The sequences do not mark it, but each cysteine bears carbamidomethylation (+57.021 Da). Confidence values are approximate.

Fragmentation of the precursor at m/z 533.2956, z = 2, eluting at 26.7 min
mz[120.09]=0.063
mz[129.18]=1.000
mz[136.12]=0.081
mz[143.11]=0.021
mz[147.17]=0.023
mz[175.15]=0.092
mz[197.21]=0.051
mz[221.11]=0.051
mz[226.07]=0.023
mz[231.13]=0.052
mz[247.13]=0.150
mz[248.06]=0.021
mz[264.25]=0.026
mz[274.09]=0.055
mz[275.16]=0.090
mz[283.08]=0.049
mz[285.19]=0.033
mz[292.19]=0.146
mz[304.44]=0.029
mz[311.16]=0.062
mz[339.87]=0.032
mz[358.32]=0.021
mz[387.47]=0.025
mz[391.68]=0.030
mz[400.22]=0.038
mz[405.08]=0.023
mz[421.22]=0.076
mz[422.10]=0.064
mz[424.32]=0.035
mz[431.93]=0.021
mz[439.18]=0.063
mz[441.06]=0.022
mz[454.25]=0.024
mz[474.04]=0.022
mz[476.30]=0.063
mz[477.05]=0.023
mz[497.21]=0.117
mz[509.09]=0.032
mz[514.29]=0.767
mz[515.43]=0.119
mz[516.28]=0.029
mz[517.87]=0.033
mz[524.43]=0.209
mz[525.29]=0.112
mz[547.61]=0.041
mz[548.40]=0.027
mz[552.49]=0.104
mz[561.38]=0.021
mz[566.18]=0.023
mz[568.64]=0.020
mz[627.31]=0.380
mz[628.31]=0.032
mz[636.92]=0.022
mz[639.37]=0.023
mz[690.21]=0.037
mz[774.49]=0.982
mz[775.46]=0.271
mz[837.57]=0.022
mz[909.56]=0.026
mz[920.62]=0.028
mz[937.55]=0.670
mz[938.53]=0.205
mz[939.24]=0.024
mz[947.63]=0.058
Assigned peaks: 175.15 = y1 +R, 514.29 = y4 +PNQ, 627.31 = y5 +L, 774.49 = y6 +F, 937.55 = y7 +Y, 292.19 = b2 +KY, 439.18 = b3 +F, 552.49 = b4 +L, 285.19 = y2-H2O, 400.22 = y3-NH3, 497.21 = y4-NH3, 274.09 = b2-H2O, 275.16 = b2-NH3, 421.22 = b3-H2O, 264.25 = a2, 524.43 = precursor-H2O 2+, 120.09 = imm F, 136.12 = imm Y, 515.43 = y4 13C, 628.31 = y5 13C, 775.46 = y6 13C, 938.53 = y7 13C
Top hit: KYFLPNQR [very high]
Mods: none; Formula: C50H76N14O12; Calculated monoisotopic mass: 1064.5767 Da; Mass error: -0.1 ppm; Explained intensity: 65%; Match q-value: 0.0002; Organism: Methylorubrum extorquens; Precursor neutral mass: 1064.577 Da; Order not shown by the fragments: P5-Q7

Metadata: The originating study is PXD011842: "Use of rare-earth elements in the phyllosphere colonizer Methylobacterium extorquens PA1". Sample organism: Methylorubrum extorquens PA1. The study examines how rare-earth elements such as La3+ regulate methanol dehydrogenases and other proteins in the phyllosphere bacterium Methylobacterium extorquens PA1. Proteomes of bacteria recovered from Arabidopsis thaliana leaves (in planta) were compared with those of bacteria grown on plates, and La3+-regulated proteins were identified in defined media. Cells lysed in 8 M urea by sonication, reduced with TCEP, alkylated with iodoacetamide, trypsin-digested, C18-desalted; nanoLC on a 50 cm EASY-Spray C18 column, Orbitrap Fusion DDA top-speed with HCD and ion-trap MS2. Sample conditions: strain: PA1; material: bacterial cells. Proteins were proteolysed with trypsin. For these measurements the instrument was Orbitrap Fusion and fragmentation was done by HCD. The fragment scans are low resolution (about ±0.5 m/z).